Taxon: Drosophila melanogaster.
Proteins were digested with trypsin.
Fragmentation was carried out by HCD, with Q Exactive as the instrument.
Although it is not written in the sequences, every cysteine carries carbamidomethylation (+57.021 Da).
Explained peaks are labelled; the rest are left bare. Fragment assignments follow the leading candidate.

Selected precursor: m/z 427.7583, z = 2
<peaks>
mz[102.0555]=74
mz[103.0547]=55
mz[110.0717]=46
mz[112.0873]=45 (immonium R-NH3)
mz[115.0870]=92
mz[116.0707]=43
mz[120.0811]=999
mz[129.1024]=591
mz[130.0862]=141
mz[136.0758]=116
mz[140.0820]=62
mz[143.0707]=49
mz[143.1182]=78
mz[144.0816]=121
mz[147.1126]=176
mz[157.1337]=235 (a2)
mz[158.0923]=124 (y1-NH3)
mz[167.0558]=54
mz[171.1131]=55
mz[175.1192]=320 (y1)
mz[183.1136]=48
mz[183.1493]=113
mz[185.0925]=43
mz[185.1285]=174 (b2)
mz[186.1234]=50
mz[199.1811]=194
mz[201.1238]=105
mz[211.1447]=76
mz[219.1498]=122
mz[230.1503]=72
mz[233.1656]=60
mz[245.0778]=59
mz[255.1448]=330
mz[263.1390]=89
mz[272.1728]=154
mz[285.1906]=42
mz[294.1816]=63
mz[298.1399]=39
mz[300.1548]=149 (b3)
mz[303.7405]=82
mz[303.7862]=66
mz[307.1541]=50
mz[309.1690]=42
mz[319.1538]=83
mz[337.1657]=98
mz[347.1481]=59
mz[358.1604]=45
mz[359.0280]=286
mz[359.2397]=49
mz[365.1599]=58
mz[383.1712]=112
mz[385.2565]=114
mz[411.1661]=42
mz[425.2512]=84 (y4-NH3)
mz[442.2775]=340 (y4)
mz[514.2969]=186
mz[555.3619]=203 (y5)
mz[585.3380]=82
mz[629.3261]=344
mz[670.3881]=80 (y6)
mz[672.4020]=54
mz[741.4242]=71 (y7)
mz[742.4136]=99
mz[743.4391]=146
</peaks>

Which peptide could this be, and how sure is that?
LADIPLGR (99%)

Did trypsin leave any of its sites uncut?
It has none.

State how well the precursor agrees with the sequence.
From the calculated m/z, 427.7584, an error of -0.1 ppm follows.

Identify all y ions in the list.
y1, y4, y5, y6 and y7.